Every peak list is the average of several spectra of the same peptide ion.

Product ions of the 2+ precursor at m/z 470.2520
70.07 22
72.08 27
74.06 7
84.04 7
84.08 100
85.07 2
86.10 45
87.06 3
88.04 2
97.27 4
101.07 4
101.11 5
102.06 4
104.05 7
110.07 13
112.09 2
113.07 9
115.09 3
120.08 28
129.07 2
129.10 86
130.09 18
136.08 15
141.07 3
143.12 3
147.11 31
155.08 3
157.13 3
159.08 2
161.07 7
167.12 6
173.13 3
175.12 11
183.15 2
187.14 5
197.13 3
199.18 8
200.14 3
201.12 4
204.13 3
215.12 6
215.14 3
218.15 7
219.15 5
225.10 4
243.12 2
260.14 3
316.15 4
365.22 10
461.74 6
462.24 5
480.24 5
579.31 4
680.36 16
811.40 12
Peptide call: KMTVDFAK (almost certain)
Modified residues: none | Calculated monoisotopic mass: 938.4895 Da | Backbone bonds with an ion: 7 of 7 | From protein: Uncharacterized protein YdeI (ydeI, P31130)
Peak identities: 72.08 is imm(V), 74.06 is imm(T), 84.08 is imm(K-NH3), 88.04 is imm(D), 101.11 is a1, 104.05 is imm(M), 120.08 is imm(F), 129.10 is y1-H2O, 130.09 is y1-NH3, 147.11 is y1, 200.14 is y2-H2O, 201.12 is y2-NH3, 218.15 is y2, 243.12 is b2-NH3, 260.14 is b2, 316.15 is internal TVD, 365.22 is y3, 461.74 is parent-NH3^2, 462.24 is y4-H2O, 480.24 is y4, 579.31 is y5, 680.36 is y6, 811.40 is y7

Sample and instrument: This one is from Escherichia coli. The peptide ions were fragmented by HCD.